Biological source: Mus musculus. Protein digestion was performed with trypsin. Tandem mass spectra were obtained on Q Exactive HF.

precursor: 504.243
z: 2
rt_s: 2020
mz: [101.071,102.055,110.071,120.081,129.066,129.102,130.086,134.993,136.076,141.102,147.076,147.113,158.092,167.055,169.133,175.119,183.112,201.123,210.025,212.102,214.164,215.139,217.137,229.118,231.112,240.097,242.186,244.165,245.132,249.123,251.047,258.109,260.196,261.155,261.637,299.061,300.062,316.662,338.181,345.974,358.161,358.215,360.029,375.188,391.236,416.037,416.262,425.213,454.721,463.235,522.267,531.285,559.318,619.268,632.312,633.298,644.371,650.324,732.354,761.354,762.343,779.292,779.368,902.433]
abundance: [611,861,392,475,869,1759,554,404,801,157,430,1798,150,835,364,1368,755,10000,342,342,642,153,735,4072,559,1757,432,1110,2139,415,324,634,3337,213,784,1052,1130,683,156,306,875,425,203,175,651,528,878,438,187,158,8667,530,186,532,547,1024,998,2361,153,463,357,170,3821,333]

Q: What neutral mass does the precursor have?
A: Applying (m/z − 1.00728) × 2 yields 1006.471 Da.

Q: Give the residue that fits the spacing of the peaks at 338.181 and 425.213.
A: The residue mass of serine (S) is 87.032, which matches the gap of 87.032.

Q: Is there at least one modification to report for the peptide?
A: No reportable modification.

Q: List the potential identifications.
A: DLEQPSYR
Confidence: high

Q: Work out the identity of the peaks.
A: immonium Q 101.071; immonium E 102.055; immonium Y 136.076; y1-NH3 158.092; y1 175.119; a2 201.123; b2 229.118; int EQ-H2O 240.097; int EQ 258.109; y4 2+ 261.637; y5-H2O 2+ 316.662; y2 338.181; b3 358.161; y3 425.213; y4 522.267; y5-H2O 632.312; y5-NH3 633.298; y5 650.324; y6-H2O 761.354; y6-NH3 762.343; y6 779.368